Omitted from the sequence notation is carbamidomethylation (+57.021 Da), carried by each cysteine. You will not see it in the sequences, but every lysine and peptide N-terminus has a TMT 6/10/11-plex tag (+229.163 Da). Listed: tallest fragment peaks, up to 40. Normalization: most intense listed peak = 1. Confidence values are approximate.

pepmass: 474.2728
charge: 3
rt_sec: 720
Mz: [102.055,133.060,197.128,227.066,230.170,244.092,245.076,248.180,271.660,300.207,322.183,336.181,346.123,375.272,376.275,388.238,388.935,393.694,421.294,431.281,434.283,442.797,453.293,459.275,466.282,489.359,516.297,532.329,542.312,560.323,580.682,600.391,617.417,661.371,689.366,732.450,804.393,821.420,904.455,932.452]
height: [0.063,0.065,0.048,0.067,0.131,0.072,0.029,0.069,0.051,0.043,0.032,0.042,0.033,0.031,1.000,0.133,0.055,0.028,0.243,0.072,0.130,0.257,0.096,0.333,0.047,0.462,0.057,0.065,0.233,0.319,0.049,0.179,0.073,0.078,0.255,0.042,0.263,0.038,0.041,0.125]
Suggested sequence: GTATEDQIK [secure, 99%]
Mods: only the fixed ones; Chemical formula: C55[13C]8H107N13[15N]2O21; Calculated monoisotopic mass: 1419.7975 Da; Backbone bonds with an ion: 7 of 8; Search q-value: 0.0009; Protein match: Cytochrome oxidase c assembly-domain-containing protein (CTHT_0044980, G0S990); Position in protein: 171-179; Species: Chaetomium thermophilum; Precursor neutral mass: 1419.797 Da; Residues the ladder does not order: G1-T2
Peaks accounted for:
- 102.06: imm. E
- 227.07: internal-ED-H2O
- 230.17: tag ion
- 244.09: internal-DQ
- 245.08: internal-ED
- 346.12: internal-TED
- 376.28: y1
- 388.24: b2
- 431.28: a3
- 459.28: b3
- 489.36: y2
- 532.33: a4
- 542.31: b4-H2O
- 560.32: b4
- 600.39: y3-NH3
- 617.42: y3
- 661.37: a5
- 689.37: b5
- 732.45: y4
- 804.39: b6
- 904.46: a7
- 932.45: b7

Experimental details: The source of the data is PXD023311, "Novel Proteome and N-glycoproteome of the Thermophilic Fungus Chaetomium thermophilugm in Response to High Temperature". Sampled organism(s): Thermochaetoides thermophila. Proteins were proteolysed with trypsin. Peptides were fragmented with HCD and the spectra were recorded on Q Exactive Plus.